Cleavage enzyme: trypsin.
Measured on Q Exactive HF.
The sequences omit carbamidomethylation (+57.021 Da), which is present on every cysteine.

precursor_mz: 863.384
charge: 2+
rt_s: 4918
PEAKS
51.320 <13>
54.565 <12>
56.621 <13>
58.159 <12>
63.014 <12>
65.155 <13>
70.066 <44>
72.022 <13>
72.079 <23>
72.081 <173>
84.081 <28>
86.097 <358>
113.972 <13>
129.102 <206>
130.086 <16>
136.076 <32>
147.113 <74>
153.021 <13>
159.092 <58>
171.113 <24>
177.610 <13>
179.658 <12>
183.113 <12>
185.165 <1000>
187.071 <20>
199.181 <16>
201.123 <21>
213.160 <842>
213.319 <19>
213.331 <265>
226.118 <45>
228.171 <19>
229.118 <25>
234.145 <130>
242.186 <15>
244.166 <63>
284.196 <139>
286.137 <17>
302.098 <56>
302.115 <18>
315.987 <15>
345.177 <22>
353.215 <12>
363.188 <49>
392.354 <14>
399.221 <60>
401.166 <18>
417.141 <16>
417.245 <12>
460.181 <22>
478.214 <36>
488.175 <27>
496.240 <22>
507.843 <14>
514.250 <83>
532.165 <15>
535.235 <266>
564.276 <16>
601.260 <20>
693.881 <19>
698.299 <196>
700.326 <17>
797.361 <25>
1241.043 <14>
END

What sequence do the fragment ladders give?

Precursor neutral mass is 1724.753 Da (m/z 863.384, charge state 2+).

Start at 19.018 (water plus a proton) and follow the y series from the C-terminus:
y1 147.113: +128.095 = K
y2 234.145: +87.032 = S
y3 363.188: +129.043 = E
y4 478.214: +115.026 = D
y5 535.235: +57.021 = G
y6 698.299: +163.064 = Y
y7 797.361: +99.062 = V
Step from the last y ion to MH+: 928.40 = a gap that this step does not resolve

b fragments, read from the N-terminus, starting with one proton (1.007):
b2 213.160: +212.153 = maybe L/I + V; order not shown
b3 284.196: +71.036 = A
b4 399.221: +115.025 = D
b5 514.250: +115.029 = D
b6 700.326: +186.076 = W

From b 700.326, y 797.361 and the neutral mass: 229.08 = maybe D + N; order not shown

Putting the steps together: <gap 212.153>ADDW<gap 229.08>VYGDESK. This is not a full sequence.

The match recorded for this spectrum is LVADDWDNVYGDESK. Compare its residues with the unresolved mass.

The gap of 212.153 is LV, calculated 212.152.
The gap of 229.08 is DN, calculated 229.070.
Calculated mass 1724.753 Da; observed 1724.753 Da.

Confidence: 99%
Identified fragments: y(1) (147.113), y(2) (234.145), y(3) (363.188), y(4) (478.214), y(5) (535.235), y(6) (698.299), y(7) (797.361), b(2) (213.160), b(3) (284.196), b(4) (399.221), b(5) (514.250), b(6) (700.326), y(1)-H2O (129.102), y(1)-NH3 (130.086), y(3)-H2O (345.177), b(5)-H2O (496.240), a(2) (185.165), internal VA (171.113), internal AD (187.071), internal VAD (286.137), internal ADD (302.098), internal DW (302.115), internal VADD (401.166), internal DDW (417.141), internal ADDW (488.175), internal DDWD (532.165), V immonium (72.081), K-NH3 immonium (84.081), L/I immonium (86.097), Y immonium (136.076), W immonium (159.092)